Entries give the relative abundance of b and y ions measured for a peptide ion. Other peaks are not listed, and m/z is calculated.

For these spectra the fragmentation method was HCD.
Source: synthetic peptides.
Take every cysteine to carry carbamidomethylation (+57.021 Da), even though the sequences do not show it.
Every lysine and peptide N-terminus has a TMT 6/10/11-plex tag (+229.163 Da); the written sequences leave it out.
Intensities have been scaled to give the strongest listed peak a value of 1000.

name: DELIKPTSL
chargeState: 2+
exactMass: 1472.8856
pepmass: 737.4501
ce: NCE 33
moz: [219.134, 345.197, 417.234, 474.240, 529.337, 577.863, 587.324, 628.387, 671.903, 700.408, 774.492, 887.576, 1000.660, 1057.666, 1129.703]
y: [20, 1000, 110, 200, 870, 30, 170, 220, 250, 200, 250, 90, 90, 70, 360]
assignment: ["y2", "b1", "y4", "b2", "b5^2", "b6^2", "b3", "b7^2", "b8^2", "b4", "y5", "y6", "y7", "b5", "y8"]

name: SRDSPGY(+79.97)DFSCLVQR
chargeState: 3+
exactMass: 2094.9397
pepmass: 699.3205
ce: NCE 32
moz: [175.119, 294.669, 303.178, 317.202, 338.184, 386.711, 402.246, 415.222, 515.330, 536.737, 588.330, 594.250, 667.784, 675.361, 711.300, 762.393, 791.316, 847.858, 897.392, 909.461, 961.421, 1024.488, 1324.539, 1421.594, 1508.624]
y: [490, 1000, 150, 40, 940, 50, 120, 190, 100, 140, 100, 860, 140, 200, 270, 320, 130, 220, 80, 400, 140, 120, 80, 240, 80]
assignment: ["y1", "b3^2", "y2", "b1", "y5^2", "b5^2", "y3", "b6^2", "y4", "b7^2", "b3", "b8^2", "b9^2", "y5", "y11^2", "y6", "b11^2", "b12^2", "b13^2", "y7", "b14^2", "y8", "y10", "y11", "y12"]

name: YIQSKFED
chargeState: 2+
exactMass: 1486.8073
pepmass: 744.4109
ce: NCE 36
moz: [393.234, 506.318, 539.837, 613.371, 634.376, 677.892, 721.408, 767.414, 854.446, 982.504, 1095.588]
y: [1000, 490, 190, 210, 580, 570, 280, 250, 510, 440, 820]
assignment: ["b1", "b2", "b5^2", "b6^2", "b3", "b7^2", "b4", "y4", "y5", "y6", "y7"]

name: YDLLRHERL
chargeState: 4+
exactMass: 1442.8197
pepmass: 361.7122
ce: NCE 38
moz: [132.102, 275.168, 277.656, 288.203, 355.706, 393.234, 412.248, 417.246, 445.768, 468.791, 508.260, 526.304, 554.305, 621.345, 734.429]
y: [30, 10, 100, 140, 1000, 580, 760, 210, 20, 100, 900, 40, 250, 50, 10]
assignment: ["y1", "y6^3", "y4^2", "y2", "y5^2", "b1", "y6^2", "y3", "b5^2", "y7^2", "b2", "y8^2", "y4", "b3", "b4"]

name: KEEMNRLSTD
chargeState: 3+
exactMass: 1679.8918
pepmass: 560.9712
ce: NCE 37
moz: [134.045, 235.092, 294.218, 322.124, 358.739, 423.260, 488.781, 545.802, 587.428, 591.310, 623.853, 723.911, 836.393, 965.436, 1094.478]
y: [229, 623, 344, 66, 705, 1000, 672, 672, 33, 82, 49, 33, 229, 148, 164]
assignment: ["y1", "y2", "b1^2", "y3", "b2^2", "b3^2", "b4^2", "b5^2", "b1", "y5", "b6^2", "b8^2", "y7", "y8", "y9"]

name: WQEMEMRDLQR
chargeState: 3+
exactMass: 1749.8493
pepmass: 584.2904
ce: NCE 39
moz: [175.119, 303.178, 344.198, 409.719, 416.262, 531.289, 539.760, 544.308, 604.282, 610.791, 668.305, 673.351, 687.390, 724.847, 788.876, 804.391, 818.430, 933.434, 947.473, 1064.474]
y: [850, 90, 50, 1000, 770, 300, 290, 370, 40, 50, 570, 640, 20, 90, 210, 160, 20, 220, 20, 20]
assignment: ["y1", "y2", "y5^2", "y6^2", "y3", "y4", "y8^2", "b2", "y9^2", "b7^2", "b8^2", "b3", "y5", "b9^2", "b10^2", "b4", "y6", "b5", "y7", "b6"]

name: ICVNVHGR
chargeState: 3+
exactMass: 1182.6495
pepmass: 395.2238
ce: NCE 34
moz: [175.119, 185.103, 232.140, 234.638, 291.659, 343.254, 369.199, 468.268, 503.285, 582.311, 602.353, 681.379, 716.396, 815.465, 841.410]
y: [290, 360, 500, 80, 20, 490, 920, 340, 1000, 260, 320, 30, 380, 50, 30]
assignment: ["y1", "y3^2", "y2", "y4^2", "y5^2", "b1", "y3", "y4", "b2", "y5", "b3", "y6", "b4", "b5", "y7"]